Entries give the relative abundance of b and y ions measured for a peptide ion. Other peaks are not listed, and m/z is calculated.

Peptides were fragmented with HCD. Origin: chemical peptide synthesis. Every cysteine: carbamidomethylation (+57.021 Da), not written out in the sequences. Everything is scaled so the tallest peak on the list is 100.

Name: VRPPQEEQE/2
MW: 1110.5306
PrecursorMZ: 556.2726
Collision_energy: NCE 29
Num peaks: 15
148.060 22 y1+
256.177 82 b2+
276.119 14 y2+
289.674 3 b5++
353.230 2 b3+
354.195 7 b6++
405.162 1 y3+
418.717 13 b7++
482.746 15 b8++
578.341 28 b5+
707.383 38 b6+
759.316 4 y6+
836.426 62 b7+
856.368 100 y7+
964.485 26 b8+

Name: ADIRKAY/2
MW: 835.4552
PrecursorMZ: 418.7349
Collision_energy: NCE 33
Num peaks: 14
182.081 95 y1+
187.071 12 b2+
253.118 13 y2+
292.679 5 b5++
325.703 100 y5++
328.198 18 b6++
381.213 9 y3+
383.216 25 y6++
456.257 6 b4+
537.314 25 y4+
584.352 32 b5+
650.398 47 y5+
655.389 19 b6+
765.425 37 y6+

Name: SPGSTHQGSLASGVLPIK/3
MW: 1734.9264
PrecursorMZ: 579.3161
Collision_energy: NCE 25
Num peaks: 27
147.113 17 y1+
185.092 21 b2+
260.197 4 y2+
348.159 7 b7++
357.250 53 y3+
376.670 5 b8++
420.186 18 b9++
470.334 24 y4+
476.728 34 b10++
512.246 46 b11++
555.762 8 b12++
569.402 5 y5+
584.273 5 b13++
626.424 54 y6+
633.807 7 b14++
653.878 5 y13++
704.401 7 y14++
713.456 100 y7+
747.917 15 y15++
776.428 87 y16++
784.493 67 y8+
795.418 5 b17++
824.954 7 y17++
839.364 20 b9+
952.448 14 b10+
1023.485 6 b11+
1041.630 9 y11+

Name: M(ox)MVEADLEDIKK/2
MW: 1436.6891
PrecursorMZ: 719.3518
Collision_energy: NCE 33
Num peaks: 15
147.113 24 y1+
275.208 23 y2+
279.083 79 b2+
378.152 72 b3+
388.292 17 y3+
466.258 10 y8++
503.319 15 y4+
507.194 8 b4+
632.361 10 y5+
745.445 18 y6+
860.472 25 y7+
931.509 42 y8+
1060.552 74 y9+
1159.620 100 y10+
1290.661 10 y11+

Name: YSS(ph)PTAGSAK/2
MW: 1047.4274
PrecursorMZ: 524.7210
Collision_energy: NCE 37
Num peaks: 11
147.113 31 y1+
218.150 10 y2+
251.103 17 b2+
305.182 13 y3+
316.174 16 y7++
362.203 45 y4+
418.101 5 b3+
433.241 51 y5+
534.288 33 y6+
631.341 100 y7+
885.371 9 y9+

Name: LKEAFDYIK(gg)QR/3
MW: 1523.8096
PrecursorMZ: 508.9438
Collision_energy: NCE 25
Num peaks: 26
175.119 6 y1+
242.186 9 b2+
273.161 12 y3++
303.178 25 y2+
329.703 16 y4++
352.684 4 b6++
371.229 3 b3+
411.235 17 y5++
434.216 6 b7++
442.266 2 b4+
468.749 4 y6++
490.758 1 b8++
542.283 6 y7++
545.315 100 y3+
577.801 4 y8++
589.334 4 b5+
611.827 4 b9++
642.323 14 y9++
658.399 30 y4+
704.361 26 b6+
706.370 22 y10++
821.463 8 y5+
867.425 45 b7+
936.490 6 y6+
980.509 7 b8+
1083.558 2 y7+

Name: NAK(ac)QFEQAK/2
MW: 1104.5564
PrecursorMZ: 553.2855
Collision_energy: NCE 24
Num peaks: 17
147.113 14 y1+
186.087 30 b2+
218.150 17 y2+
346.208 15 y3+
356.193 69 b3+
460.745 80 y7++
475.251 22 y4+
484.251 11 b4+
496.264 38 y8++
622.320 56 y5+
631.320 8 b5+
750.378 100 y6+
760.362 11 b6+
888.421 4 b7+
920.484 71 y7+
959.458 5 b8+
991.521 4 y8+

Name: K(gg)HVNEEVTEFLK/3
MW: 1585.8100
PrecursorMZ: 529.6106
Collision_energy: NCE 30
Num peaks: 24
147.113 19 y1+
240.140 2 b3++
260.197 14 y2+
297.161 4 b4++
319.181 11 y5++
361.683 7 b5++
368.716 5 y6++
380.204 8 b2+
407.265 20 y3+
426.204 12 b6++
475.738 2 b7++
479.272 7 b3+
536.308 25 y4+
593.315 7 b4+
637.356 100 y5+
672.843 10 y11++
722.358 18 b5+
736.424 56 y6+
851.401 35 b6+
865.467 17 y7+
950.469 4 b7+
994.509 4 y8+
1108.552 4 y9+
1207.620 3 y10+

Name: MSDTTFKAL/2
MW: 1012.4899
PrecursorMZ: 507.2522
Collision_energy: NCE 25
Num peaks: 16
132.102 14 y1+
203.139 18 y2+
219.080 45 b2+
331.234 15 y3+
334.107 14 b3+
406.186 2 b7++
435.154 11 b4+
441.705 10 b8++
478.302 18 y4+
536.202 4 b5+
579.350 24 y5+
680.398 27 y6+
683.271 6 b6+
795.425 64 y7+
811.365 6 b7+
882.457 100 y8+

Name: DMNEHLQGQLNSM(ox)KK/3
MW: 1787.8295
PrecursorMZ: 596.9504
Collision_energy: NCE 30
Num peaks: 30
147.113 44 y1+
247.075 27 b2+
275.208 13 y2+
312.163 10 y5++
361.118 6 b3+
368.705 14 y6++
422.243 6 y3+
434.685 8 b7++
461.245 18 y8++
463.195 7 b8++
490.160 4 b4+
509.275 25 y4+
525.274 6 y9++
527.225 14 b9++
581.816 14 y10++
583.767 8 b10++
623.318 56 y5+
627.219 15 b5+
650.346 52 y11++
714.867 25 y12++
736.402 45 y6+
740.303 11 b6+
771.888 100 y13++
837.409 6 y14++
864.461 4 y7+
868.362 18 b7+
921.482 23 y8+
925.383 13 b8+
1049.541 7 y9+
1053.442 15 b9+

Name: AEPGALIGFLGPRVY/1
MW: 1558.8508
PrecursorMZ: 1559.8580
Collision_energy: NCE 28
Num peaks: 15
534.303 2 y4+
539.282 2 b6+
591.325 5 y5+
652.366 4 b7+
704.409 3 y6+
709.388 2 b8+
856.456 3 b9+
908.499 2 y8+
969.540 6 b10+
1021.583 2 y9+
1026.562 4 b11+
1134.667 1 y10+
1279.716 4 b13+
1359.778 100 y13+
1378.784 6 b14+

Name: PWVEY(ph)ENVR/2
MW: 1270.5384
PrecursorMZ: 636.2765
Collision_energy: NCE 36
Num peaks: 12
175.119 21 y1+
274.187 6 y2+
284.139 61 b2+
383.208 6 b3+
388.230 8 y3+
512.250 3 b4+
517.273 5 y4+
760.303 24 y5+
889.345 47 y6+
988.414 100 y7+
998.366 2 b7+
1174.493 34 y8+

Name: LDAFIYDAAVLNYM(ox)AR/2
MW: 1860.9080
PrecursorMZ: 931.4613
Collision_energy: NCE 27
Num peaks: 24
175.119 2 y1+
229.118 10 b2+
246.156 4 y2+
300.155 38 b3+
393.191 5 y3+
447.224 52 b4+
556.255 10 y4+
560.308 16 b5+
651.811 1 y11++
670.298 31 y5+
723.371 5 b6+
783.382 52 y6+
817.406 2 y14++
838.398 5 b7+
882.450 36 y7+
909.435 6 b8+
953.487 40 y8+
980.472 11 b9+
1024.524 28 y9+
1079.541 7 b10+
1139.551 46 y10+
1302.615 100 y11+
1415.699 25 y12+
1562.767 4 y13+

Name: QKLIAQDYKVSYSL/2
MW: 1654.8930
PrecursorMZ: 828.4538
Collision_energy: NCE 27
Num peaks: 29
132.102 4 y1+
219.134 49 y2+
257.161 28 b2+
370.245 98 b3+
382.197 16 y3+
469.229 10 y4+
483.329 43 b4+
544.809 3 b9++
554.366 14 b5+
568.298 9 y5+
594.343 7 b10++
637.859 8 b11++
682.425 12 b6+
696.393 34 y6+
719.390 29 b12++
762.906 34 b13++
764.424 18 y13++
797.452 19 b7+
859.456 43 y7+
960.515 13 b8+
974.483 29 y8+
1088.610 8 b9+
1102.542 33 y9+
1173.579 100 y10+
1187.678 15 b10+
1274.710 11 b11+
1286.663 53 y11+
1399.747 56 y12+
1437.774 4 b12+